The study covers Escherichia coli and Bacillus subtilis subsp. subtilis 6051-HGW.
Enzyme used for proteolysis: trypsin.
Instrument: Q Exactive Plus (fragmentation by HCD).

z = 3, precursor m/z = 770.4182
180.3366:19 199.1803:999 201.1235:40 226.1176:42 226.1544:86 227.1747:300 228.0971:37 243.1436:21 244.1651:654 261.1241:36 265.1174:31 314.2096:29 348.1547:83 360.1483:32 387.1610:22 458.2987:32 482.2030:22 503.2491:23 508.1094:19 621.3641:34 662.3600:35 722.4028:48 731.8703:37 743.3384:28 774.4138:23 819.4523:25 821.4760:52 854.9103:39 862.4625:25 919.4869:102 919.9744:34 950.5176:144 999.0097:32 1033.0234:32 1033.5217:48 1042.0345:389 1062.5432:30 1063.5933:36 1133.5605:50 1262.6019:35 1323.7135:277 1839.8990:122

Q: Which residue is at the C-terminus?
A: Residue: lysine (K).

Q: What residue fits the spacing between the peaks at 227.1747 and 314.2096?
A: Observed difference: 87.0349. Matching residue: serine (S). Residue mass: 87.0320.

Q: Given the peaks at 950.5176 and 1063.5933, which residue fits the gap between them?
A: The match is leucine or isoleucine (L/I): gap 113.0757, residue mass 113.0841.

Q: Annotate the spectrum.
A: 244.17 = y(2), 458.30 = y(4), 621.36 = y(5), 722.40 = y(6), 821.48 = y(7), 950.52 = y(8), 1063.59 = y(9), 1323.71 = y(11), 662.36 = y(11)++, 862.46 = y(15)++, 919.49 = y(16)++, 1042.03 = y(19)++, 227.17 = b(2), 314.21 = b(3), 226.15 = y(2)-H2O, 774.41 = y(13)-H2O++, 1033.02 = y(19)-H2O++, 1033.52 = y(19)-NH3++, 199.18 = a(2), 201.12 = IS internal, 243.14 = NK internal, 261.12 = PY internal, 265.12 = TY internal, 360.15 = SSAN internal, 387.16 = NSAN internal, 503.25 = PYIE internal

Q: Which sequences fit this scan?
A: LISSANSANKPYIEVTYTIPK
Confidence in the match: 99%
Competing matches: none

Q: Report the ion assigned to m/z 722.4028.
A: It is y(6) at m/z 722.4028: the last 6 residues (TYTIPK), charge 1+.

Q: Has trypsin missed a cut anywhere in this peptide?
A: It has none.